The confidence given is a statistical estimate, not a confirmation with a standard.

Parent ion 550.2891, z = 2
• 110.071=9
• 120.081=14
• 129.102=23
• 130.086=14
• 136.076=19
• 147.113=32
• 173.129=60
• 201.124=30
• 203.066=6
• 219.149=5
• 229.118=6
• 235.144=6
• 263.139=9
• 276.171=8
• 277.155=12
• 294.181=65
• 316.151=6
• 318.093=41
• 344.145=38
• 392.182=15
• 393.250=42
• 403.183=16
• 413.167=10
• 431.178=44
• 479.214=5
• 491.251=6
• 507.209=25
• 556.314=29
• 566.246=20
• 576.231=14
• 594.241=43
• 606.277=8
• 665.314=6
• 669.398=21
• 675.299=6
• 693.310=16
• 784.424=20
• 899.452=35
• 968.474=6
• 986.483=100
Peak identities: 147.113 (y1 +K), 294.181 (y2 +F), 393.250 (y3 +V), 556.314 (y4 +Y), 669.398 (y5 +L), 784.424 (y6 +D), 899.452 (y7 +D), 986.483 (y8 +S), 201.124 (b2 +IS), 316.151 (b3 +D), 431.178 (b4 +D), 129.102 (y1-H2O), 130.086 (y1-NH3), 276.171 (y2-H2O), 277.155 (y2-NH3), 968.474 (y8-H2O), 413.167 (b4-H2O), 173.129 (a2), 403.183 (a4), 203.066 (internal-SD), 229.118 (internal-DL), 235.144 (internal-YV-CO), 263.139 (internal-YV), 318.093 (internal-SDD), 344.145 (internal-DDL), 392.182 (internal-DLY), 491.251 (internal-DLYV), 507.209 (internal-DDLY), 120.081 (F immonium), 136.076 (Y immonium)
Proposed peptide: ISDDLYVFK
Confidence: 99%
Chemical formula: C52H78N10O16 | Calculated monoisotopic mass: 1098.5597 Da | Mass error: +3.6 ppm | Share of listed intensity explained: 85% | Cleavages seen: 8 of 8 | Neutral mass: 1098.564 Da | Order taken from the database: none

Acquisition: The proteins had been digested by trypsin. Fragmentation: HCD.